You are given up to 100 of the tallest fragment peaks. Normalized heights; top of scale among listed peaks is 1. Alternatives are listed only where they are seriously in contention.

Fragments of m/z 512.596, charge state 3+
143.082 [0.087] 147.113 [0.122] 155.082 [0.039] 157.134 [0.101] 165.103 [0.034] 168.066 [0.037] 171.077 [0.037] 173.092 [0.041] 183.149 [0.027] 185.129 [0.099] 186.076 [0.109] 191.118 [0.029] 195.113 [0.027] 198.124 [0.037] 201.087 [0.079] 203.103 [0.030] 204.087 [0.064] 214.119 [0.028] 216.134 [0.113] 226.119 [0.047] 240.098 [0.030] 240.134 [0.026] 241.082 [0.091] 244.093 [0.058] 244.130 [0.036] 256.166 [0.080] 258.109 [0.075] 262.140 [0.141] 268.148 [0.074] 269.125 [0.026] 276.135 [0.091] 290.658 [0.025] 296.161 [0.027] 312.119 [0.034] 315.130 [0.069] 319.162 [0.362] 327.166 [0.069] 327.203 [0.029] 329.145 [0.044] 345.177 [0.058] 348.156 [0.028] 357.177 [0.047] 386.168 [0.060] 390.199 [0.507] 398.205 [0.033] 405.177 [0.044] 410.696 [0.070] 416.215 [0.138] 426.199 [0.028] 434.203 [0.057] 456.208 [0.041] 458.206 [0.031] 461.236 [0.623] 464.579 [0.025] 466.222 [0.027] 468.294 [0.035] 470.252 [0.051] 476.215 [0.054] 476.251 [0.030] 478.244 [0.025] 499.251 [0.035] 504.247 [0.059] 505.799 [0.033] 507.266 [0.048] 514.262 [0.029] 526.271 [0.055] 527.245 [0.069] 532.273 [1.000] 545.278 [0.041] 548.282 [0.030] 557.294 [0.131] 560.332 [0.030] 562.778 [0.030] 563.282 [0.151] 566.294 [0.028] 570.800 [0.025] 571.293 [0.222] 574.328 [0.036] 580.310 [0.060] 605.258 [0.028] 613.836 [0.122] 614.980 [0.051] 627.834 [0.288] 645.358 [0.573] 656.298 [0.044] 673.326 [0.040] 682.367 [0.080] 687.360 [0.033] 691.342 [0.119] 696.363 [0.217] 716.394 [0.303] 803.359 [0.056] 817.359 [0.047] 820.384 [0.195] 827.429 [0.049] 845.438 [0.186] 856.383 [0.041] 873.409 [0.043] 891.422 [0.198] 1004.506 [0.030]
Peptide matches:
- SKEAFQEALAAAGDK [very high, 99%]
Modifications: none | Monoisotopic mass: 1534.7627 Da | Share of listed intensity explained: 68% | Bond coverage: 13 of 14 | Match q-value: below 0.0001 | Protein: Thioredoxin (Txn, P10639) | Protein positions: 7-21 | Species: Mus musculus | Observed mass: 1534.766 Da | Order not fixed by the main ion series: S1-K2
Peak identities: 147.113 y1; 262.140 y2; 319.162 y3; 390.199 y4; 461.236 y5; 532.273 y6; 645.358 y7; 716.394 y8; 845.438 y9; 216.134 b2; 345.177 b3; 173.092 b3++; 416.215 b4; 563.282 b5; 691.342 b6; 820.384 b7; 410.696 b7++; 891.422 b8; 1004.506 b9; 244.130 y2-H2O; 514.262 y6-H2O; 827.429 y9-H2O; 478.244 y10-H2O++; 198.124 b2-H2O; 327.166 b3-H2O; 398.205 b4-H2O; 545.278 b5-H2O; 673.326 b6-H2O; 803.359 b7-NH3; 873.409 b8-H2O; 143.082 internal AA; 157.134 internal AL-CO; 185.129 internal AL; 201.087 internal EA; 214.119 internal AAA; 240.098 internal QE-H2O; 244.093 internal AGD; 256.166 internal ALA; 258.109 internal QE; 276.135 internal FQ; 315.130 internal AAGD; 327.203 internal ALAA; 329.145 internal QEA; 348.156 internal EAF; 405.177 internal FQE; 476.215 internal EAFQ; 476.251 internal KEAF

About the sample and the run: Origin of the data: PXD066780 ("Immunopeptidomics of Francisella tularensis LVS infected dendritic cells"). The analysis was done without digesting the sample with a protease. MS/MS acquired on Q Exactive.